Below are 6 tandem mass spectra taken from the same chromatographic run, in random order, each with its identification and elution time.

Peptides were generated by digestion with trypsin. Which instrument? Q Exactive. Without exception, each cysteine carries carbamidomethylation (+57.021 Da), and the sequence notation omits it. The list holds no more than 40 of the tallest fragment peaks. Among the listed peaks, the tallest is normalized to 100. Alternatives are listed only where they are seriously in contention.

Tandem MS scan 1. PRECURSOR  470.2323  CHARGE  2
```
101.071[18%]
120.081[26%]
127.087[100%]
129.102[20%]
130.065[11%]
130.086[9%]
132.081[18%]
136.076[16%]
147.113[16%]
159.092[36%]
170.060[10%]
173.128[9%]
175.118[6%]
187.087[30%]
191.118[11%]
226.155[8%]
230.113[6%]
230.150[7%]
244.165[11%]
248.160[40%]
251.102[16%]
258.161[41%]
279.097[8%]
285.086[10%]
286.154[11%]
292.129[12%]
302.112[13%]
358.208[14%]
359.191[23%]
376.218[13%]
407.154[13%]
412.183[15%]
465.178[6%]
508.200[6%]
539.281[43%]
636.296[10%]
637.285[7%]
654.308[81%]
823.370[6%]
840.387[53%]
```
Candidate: VWDYQTK
Probability: 99%
Next best: nothing close
Fragment annotation:
101.071,imm(Q)
129.102,y1-H2O
130.086,y1-NH3
136.076,imm(Y)
147.113,y1
159.092,imm(W)
230.113,QT internal
230.150,y2-H2O
248.160,y2
251.102,DY-CO internal
258.161,a2
279.097,DY internal
286.154,b2
292.129,YQ internal
302.112,WD internal
358.208,y3-H2O
359.191,y3-NH3
376.218,y3
407.154,DYQ internal
412.183,y6-NH3++
465.178,WDY internal
508.200,DYQT internal
539.281,y4
636.296,y5-H2O
637.285,y5-NH3
654.308,y5
840.387,y6
Retention time: 50.4 min

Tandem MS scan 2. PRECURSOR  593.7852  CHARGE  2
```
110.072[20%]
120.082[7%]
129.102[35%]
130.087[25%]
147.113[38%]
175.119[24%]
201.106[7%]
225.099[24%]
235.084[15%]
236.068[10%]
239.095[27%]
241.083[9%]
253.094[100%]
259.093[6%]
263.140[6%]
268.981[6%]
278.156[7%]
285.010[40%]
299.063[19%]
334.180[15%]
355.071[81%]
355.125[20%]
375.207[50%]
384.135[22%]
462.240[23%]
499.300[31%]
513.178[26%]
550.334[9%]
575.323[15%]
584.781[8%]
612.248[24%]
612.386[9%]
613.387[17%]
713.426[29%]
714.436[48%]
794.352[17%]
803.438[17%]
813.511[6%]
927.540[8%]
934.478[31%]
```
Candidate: DHMEVISPMK
Probability: 99%
Next best: nothing close
Fragment annotation:
110.072,imm(H)
129.102,y1-H2O
130.087,y1-NH3
147.113,y1
225.099,a2
235.084,b2-H2O
253.094,b2
278.156,y2
375.207,y3
384.135,b3
462.240,y4
513.178,b4
575.323,y5
584.781,parent-H2O++
612.248,b5
794.352,b7-H2O
803.438,y7
934.478,y8
Retention time: 62.9 min

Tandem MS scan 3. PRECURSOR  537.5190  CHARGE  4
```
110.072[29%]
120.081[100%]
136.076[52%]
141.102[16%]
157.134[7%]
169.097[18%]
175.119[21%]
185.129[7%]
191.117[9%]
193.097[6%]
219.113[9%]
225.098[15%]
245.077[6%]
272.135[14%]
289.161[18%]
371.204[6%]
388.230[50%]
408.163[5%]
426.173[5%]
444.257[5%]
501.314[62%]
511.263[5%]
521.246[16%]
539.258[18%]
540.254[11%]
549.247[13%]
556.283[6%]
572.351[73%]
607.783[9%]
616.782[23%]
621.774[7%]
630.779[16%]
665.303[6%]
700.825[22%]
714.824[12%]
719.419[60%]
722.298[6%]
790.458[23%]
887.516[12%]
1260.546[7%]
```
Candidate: HSNSIKDEEGYPAFALVNR
Probability: 99%
Next best: nothing close
Fragment annotation:
110.072,imm(H)
120.081,imm(F)
136.076,imm(Y)
141.102,PA-CO internal
157.134,AL-CO internal
169.097,PA internal
175.119,y1
185.129,AL internal
191.117,AF-CO internal
219.113,AF internal
225.098,b2
245.077,DE internal
272.135,y2-NH3
289.161,y2
371.204,y3-NH3
388.230,y3
408.163,b4-H2O
426.173,b4
444.257,y8++
501.314,y4
511.263,a5
521.246,b5-H2O
539.258,b5
549.247,b10++
572.351,y5
621.774,b11-H2O++
630.779,b11++
714.824,b13++
719.419,y6
790.458,y7
887.516,y8
1260.546,b11
Retention time: 106.4 min

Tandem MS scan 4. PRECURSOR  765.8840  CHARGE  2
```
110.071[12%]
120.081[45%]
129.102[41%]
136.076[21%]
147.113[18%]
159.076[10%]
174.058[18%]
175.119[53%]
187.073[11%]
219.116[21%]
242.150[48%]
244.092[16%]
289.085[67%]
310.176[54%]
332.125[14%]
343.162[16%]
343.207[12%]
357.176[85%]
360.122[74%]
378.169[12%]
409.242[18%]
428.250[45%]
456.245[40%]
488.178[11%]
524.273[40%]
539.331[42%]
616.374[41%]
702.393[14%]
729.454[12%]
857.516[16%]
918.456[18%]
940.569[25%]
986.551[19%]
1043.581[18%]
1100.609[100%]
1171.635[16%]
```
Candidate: [Acetyl]-MDAAGGEQLSLAAVR
Probability: 99%
Next best: nothing close
Fragment annotation:
159.076,DA-CO internal
174.058,b1
175.119,y1
187.073,DA internal
242.150,QL internal
244.092,GGE internal
289.085,b2
332.125,a3
360.122,b3
488.178,b5
616.374,y6
729.454,y7
857.516,y8
986.551,y9
1043.581,y10
1100.609,y11
1171.635,y12
Retention time: 136.5 min

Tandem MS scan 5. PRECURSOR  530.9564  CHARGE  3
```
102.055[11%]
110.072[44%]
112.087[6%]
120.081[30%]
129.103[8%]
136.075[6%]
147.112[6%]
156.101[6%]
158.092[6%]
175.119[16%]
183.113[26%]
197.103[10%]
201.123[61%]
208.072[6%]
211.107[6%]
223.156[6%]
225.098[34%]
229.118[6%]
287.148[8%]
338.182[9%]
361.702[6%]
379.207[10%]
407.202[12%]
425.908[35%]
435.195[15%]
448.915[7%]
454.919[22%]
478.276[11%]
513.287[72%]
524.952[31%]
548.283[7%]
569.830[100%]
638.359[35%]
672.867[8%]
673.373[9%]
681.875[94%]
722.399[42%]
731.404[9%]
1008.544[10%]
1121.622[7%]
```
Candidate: EVSHIFRPFVGFR
Probability: 99%
Next best: nothing close
Fragment annotation:
102.055,a1
110.072,imm(H)
112.087,imm(R-NH3)
120.081,imm(F)
158.092,y1-NH3
175.119,y1
197.103,SH-CO internal
201.123,a2
211.107,b2-H2O
225.098,SH internal
229.118,b2
338.182,SHI internal
361.702,y6++
379.207,y3
425.908,y10+++
435.195,b4-H2O
454.919,y11+++
478.276,y4
513.287,y8++
524.952,parent-H2O+++
548.283,b5-H2O
569.830,y9++
638.359,y10++
672.867,y11-H2O++
673.373,y11-H2O++ 13C
681.875,y11++
722.399,y6
731.404,y12++
1008.544,y8-NH3
1121.622,y9-NH3
Retention time: 119.3 min

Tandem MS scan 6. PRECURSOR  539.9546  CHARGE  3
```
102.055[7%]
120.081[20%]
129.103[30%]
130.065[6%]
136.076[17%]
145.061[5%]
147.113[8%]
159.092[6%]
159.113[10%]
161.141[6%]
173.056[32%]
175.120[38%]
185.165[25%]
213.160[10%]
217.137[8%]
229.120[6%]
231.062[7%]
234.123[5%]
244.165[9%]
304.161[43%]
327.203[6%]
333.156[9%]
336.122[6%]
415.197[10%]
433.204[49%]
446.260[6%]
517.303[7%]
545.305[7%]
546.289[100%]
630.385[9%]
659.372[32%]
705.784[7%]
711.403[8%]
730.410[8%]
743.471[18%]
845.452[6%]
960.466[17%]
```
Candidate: VLNFAIDDAILEER
Probability: 99%
Next best: nothing close
Fragment annotation:
102.055,imm(E)
120.081,imm(F)
175.120,y1
185.165,a2
213.160,b2
229.120,ID internal
231.062,DD internal
304.161,y2
327.203,b3
333.156,NFA internal
415.197,y3-H2O
433.204,y3
545.305,b5
546.289,y4
659.372,y5
730.410,y6
960.466,y8
Retention time: 166.4 min